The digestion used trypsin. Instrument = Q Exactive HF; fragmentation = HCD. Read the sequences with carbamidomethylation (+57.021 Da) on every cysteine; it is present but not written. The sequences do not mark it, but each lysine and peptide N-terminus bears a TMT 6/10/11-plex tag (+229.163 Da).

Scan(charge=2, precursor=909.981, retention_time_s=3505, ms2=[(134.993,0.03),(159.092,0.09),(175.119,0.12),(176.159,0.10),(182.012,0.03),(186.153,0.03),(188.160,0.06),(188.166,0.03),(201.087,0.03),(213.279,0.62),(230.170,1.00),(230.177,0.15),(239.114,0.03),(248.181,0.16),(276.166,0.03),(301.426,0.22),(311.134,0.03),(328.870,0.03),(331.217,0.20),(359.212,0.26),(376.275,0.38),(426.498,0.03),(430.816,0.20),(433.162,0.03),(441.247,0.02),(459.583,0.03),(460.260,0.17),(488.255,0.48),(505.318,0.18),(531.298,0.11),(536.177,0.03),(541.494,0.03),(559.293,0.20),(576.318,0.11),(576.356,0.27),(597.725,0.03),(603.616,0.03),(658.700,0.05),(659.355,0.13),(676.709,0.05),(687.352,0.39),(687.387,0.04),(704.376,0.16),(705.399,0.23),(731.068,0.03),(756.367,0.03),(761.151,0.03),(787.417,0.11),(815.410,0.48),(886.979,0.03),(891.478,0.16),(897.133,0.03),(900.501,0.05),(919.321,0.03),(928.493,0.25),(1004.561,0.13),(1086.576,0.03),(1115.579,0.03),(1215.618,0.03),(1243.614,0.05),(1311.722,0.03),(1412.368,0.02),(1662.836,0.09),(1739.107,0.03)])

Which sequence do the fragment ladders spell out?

At charge 2+, a precursor m/z of 909.981 gives a neutral mass of 1817.947 Da.

In the y series, reading runs from the C-terminus and begins at water plus a proton (19.018):
y1 376.275: +357.257 = K(+229.16)
y2 505.318: +129.043 = E
y3 576.356: +71.038 = A
y4 705.399: +129.043 = E
y5 891.478: +186.079 = W
y6 1004.561: +113.083 = L/I
MH+ - last y ion: 814.39 = a gap, left open

Beginning at a proton (1.007), read the b ions from the N-terminus:
b1 359.212: +358.205 = E with the terminal +229.16
b2 488.255: +129.043 = E
b3 559.293: +71.038 = A
b4 687.352: +128.059 = Q
b5 815.410: +128.058 = Q
b6 928.493: +113.083 = L/I
b8 1243.614: +315.121 = tentatively E + W, order unknown
From: last b ion; to: whole peptide (MH+ - H2O); difference: 557.33 = a gap, left open

Assigned peptide EEAQQLWEAEK, theoretical mass 1817.957 Da. The mass differences alone cannot distinguish L from I.

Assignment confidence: 90%
Interpreted peaks: 376.275 (y1), 505.318 (y2), 576.356 (y3), 705.399 (y4), 891.478 (y5), 1004.561 (y6), 359.212 (b1), 488.255 (b2), 559.293 (b3), 687.352 (b4), 815.410 (b5), 928.493 (b6), 1243.614 (b8), 687.387 (y4-H2O), 331.217 (a1), 460.260 (a2), 531.298 (a3), 659.355 (a4), 787.417 (a5), 900.501 (a6), 1215.618 (a8), 201.087 (internal EA), 441.247 (internal AQQL), 159.092 (imm W), 230.170 (tag ion)